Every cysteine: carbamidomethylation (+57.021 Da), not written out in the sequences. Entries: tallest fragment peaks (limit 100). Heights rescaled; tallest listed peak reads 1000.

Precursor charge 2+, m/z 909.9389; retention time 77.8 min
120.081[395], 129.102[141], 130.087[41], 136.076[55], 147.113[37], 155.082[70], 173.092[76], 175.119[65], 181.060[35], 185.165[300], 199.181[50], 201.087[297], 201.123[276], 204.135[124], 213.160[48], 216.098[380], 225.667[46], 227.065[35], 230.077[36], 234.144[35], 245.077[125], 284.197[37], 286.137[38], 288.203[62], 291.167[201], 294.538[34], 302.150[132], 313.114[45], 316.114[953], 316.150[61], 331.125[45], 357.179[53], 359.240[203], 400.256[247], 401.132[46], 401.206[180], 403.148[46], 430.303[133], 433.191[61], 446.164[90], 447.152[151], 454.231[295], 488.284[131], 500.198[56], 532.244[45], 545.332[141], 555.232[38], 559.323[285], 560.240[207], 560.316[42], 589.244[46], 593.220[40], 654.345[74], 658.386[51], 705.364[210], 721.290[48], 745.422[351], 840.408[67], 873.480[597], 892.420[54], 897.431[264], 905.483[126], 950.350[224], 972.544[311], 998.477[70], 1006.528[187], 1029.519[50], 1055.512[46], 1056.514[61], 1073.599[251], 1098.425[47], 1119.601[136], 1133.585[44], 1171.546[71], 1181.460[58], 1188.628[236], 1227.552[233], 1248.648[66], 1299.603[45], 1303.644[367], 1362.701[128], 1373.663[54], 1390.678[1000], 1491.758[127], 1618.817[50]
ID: AEDISDDTVQSVAEALR (confidence 0.99)
Modifications: none
Molecular formula: C74H123N21O32
Calculated monoisotopic mass: 1817.8643 Da
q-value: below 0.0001
Protein: La protein 1 (LOC101259467, A0A3Q7HPT6)
Organism: Solanum lycopersicum
Annotation: a2 (173.092), y1 (175.119), b2 (201.087), int IS (201.123), int QS (216.098), int ED-H2O (227.065), int ED (245.077), y2 (288.203), b3 (316.114), int DIS (316.150), y3 (359.240), y4 (488.284), y5 (559.323), y6 (658.386), y7 (745.422), y8 (873.480), y9 (972.544), y10 (1073.599), y11 (1188.628), y12 (1303.644), y13-NH3 (1373.663), y13 (1390.678), y15 (1618.817)

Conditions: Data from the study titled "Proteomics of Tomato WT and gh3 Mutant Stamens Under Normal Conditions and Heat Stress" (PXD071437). The specimen is from Solanum lycopersicum. Experimental condition: strain: Micro-Tom; material: stamens from 10 mm floral buds. Protease: trypsin. MS instrument: Q Exactive.